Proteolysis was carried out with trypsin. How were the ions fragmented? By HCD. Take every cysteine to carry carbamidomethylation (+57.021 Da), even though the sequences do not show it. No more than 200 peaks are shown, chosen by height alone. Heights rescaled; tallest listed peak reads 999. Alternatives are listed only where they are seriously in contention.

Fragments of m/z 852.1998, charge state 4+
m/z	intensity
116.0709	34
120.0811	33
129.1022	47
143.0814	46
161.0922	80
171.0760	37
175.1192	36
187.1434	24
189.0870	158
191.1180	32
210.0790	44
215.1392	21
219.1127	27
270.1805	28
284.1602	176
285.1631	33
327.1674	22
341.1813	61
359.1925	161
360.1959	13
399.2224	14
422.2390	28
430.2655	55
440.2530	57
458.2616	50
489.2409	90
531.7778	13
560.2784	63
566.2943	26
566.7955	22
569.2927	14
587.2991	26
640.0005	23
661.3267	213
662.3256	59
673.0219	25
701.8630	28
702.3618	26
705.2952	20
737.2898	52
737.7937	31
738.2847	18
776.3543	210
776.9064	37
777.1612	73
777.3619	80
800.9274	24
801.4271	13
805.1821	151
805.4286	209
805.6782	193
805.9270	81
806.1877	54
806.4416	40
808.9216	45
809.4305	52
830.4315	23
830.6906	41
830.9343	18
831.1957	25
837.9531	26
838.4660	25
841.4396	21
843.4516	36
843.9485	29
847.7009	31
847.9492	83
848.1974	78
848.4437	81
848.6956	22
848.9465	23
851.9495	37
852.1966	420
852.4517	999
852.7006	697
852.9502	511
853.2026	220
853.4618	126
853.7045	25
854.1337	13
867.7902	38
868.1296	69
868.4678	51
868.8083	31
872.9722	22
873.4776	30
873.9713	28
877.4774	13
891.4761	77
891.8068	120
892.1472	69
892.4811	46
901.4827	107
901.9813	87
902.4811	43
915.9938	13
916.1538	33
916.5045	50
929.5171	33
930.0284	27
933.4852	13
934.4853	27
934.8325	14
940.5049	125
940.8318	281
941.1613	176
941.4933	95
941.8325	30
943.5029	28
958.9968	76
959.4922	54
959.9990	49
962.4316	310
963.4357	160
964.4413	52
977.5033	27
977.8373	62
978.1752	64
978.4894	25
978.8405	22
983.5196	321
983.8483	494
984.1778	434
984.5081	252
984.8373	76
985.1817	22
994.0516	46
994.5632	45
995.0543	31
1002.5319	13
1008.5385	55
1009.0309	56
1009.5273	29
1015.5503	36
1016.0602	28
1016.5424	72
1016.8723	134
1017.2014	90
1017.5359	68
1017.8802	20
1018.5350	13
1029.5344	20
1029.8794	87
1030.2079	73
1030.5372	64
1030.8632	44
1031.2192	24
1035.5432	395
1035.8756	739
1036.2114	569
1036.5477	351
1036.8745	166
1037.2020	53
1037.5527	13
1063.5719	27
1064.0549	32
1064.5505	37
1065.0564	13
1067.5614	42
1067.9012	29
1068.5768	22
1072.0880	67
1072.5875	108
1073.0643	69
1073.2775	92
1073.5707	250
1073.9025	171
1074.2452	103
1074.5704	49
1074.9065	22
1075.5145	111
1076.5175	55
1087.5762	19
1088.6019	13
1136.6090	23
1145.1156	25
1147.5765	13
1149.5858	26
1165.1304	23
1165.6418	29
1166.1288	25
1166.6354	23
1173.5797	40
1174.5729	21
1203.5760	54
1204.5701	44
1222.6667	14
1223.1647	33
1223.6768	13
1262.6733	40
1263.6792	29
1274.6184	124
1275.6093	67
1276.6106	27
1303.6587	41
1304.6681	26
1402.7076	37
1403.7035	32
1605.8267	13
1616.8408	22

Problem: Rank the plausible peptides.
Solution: STIGVEFATRSIQVDGKTIKAQIWDTAGQER
Estimated probability: 99%
Competing matches: none found

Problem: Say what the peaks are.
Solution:
120.0811,immonium F
161.0922,a(2)
171.0760,b(2)-18
175.1192,y(1)
187.1434,int(TI-28)
189.0870,b(2)
191.1180,int(FA-28)
215.1392,int(TI)
219.1127,int(FA)
270.1805,int(IGV)
284.1602,b(3)-18
285.1631,b(3)-18 13C
341.1813,b(4)-18
359.1925,b(4)
360.1959,b(4) 13C
399.2224,int(IGVE)
430.2655,a(5)
440.2530,b(5)-18
458.2616,b(5)
489.2409,y(4)
531.7778,b(10)^2
560.2784,y(5)
566.2943,b(11)-18^2
566.7955,b(11)-18^2 13C
569.2927,b(6)-18
587.2991,b(6)
661.3267,y(6)
662.3256,y(6) 13C
701.8630,y(12)^2
702.3618,y(12)^2 13C
776.3543,y(7)
776.9064,y(28)^4
777.1612,y(28)^4 13C
777.3619,y(7) 13C
805.1821,y(29)^4
805.4286,y(29)^4 13C
805.6782,y(29)^4 13C2
805.9270,y(29)^4 13C3
808.9216,y(14)^2
809.4305,y(14)^2 13C
847.7009,precursor-18^4
847.9492,precursor-17^4
848.1974,precursor-17^4 13C
848.4437,precursor-17^4 13C2
848.6956,precursor-17^4 13C3
852.1966,precursor^4
852.4517,precursor^4 13C
852.7006,precursor^4 13C2
852.9502,precursor^4 13C3
867.7902,y(23)^3
868.1296,y(23)^3 13C
868.4678,y(23)^3 13C2
868.8083,y(23)^3 13C3
872.9722,y(15)^2
873.4776,y(15)^2 13C
877.4774,b(24)^3
891.4761,y(24)^3
891.8068,y(24)^3 13C
892.1472,y(24)^3 13C2
892.4811,y(24)^3 13C3
901.4827,y(16)^2
901.9813,y(16)^2 13C
902.4811,y(16)^2 13C2
940.5049,y(25)^3
940.8318,y(25)^3 13C
941.1613,y(25)^3 13C2
941.4933,y(25)^3 13C3
958.9968,y(17)^2
959.4922,y(17)^2 13C
959.9990,y(17)^2 13C2
962.4316,y(8)
963.4357,y(8) 13C
964.4413,y(8) 13C2
983.5196,y(26)^3
983.8483,y(26)^3 13C
984.1778,y(26)^3 13C2
984.5081,y(26)^3 13C3
1008.5385,y(18)^2
1016.5424,y(27)^3
1016.8723,y(27)^3 13C
1017.2014,y(27)^3 13C2
1017.5359,y(27)^3 13C3
1035.5432,y(28)^3
1035.8756,y(28)^3 13C
1036.2114,y(28)^3 13C2
1036.5477,y(28)^3 13C3
1064.0549,y(19)-17^2
1064.5505,y(19)-17^2 13C
1065.0564,y(19)-17^2 13C2
1075.5145,y(9)
1076.5175,y(9) 13C
1149.5858,b(11)
1166.1288,b(22)^2
1166.6354,b(22)^2 13C
1203.5760,y(10)
1204.5701,y(10) 13C
1262.6733,b(12)
1263.6792,b(12) 13C
1274.6184,y(11)
1402.7076,y(12)
1403.7035,y(12) 13C
1616.8408,y(14)